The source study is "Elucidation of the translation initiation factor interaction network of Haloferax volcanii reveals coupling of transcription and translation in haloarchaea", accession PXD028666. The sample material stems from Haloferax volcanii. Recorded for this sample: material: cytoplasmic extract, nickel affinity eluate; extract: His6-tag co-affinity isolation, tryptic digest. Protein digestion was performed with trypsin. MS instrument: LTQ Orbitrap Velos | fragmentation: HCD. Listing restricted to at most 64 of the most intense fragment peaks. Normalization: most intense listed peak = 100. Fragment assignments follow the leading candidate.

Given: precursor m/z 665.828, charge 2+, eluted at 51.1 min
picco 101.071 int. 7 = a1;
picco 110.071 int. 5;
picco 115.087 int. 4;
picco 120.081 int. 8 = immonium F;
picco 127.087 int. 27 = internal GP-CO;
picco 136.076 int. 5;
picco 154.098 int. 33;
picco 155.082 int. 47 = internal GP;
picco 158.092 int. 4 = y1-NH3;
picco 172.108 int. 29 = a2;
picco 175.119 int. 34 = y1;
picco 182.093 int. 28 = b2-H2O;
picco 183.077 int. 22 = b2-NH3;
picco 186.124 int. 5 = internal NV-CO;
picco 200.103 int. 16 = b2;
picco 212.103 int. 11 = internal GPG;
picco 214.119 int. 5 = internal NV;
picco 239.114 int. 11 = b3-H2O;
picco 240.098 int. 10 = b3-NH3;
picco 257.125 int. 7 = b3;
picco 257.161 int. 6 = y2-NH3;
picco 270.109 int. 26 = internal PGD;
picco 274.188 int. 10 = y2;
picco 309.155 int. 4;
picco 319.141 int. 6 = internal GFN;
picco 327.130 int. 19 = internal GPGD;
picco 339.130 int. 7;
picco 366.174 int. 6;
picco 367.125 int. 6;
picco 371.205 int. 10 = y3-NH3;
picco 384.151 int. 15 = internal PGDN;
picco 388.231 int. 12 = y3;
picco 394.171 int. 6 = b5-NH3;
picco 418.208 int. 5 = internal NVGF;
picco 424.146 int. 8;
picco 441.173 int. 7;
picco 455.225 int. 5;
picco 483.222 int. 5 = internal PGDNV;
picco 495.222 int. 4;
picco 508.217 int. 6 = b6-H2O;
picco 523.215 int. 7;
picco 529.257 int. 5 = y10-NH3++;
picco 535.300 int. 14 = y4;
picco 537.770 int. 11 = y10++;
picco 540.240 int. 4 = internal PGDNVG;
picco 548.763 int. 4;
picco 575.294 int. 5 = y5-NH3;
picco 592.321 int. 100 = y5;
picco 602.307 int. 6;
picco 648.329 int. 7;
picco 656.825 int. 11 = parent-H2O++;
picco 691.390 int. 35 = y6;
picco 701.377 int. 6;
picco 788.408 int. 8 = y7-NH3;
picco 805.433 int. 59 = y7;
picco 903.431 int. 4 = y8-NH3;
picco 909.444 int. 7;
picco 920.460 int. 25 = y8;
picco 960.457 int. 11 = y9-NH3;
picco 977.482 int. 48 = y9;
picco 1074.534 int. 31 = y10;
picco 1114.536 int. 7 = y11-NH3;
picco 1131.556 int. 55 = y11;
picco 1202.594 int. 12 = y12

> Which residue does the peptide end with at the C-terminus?
That is arginine (R).

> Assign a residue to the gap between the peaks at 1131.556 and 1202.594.
Gap of 71.038 observed, consistent with residue mass 71.037 for alanine (A).

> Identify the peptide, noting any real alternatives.
  QAGPGDNVGFNVR | 0.99

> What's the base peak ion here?
Assignment for m/z 592.321: y5, i.e. the last 5 residues (GFNVR), charge 1+.

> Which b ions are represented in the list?
b2 and b3.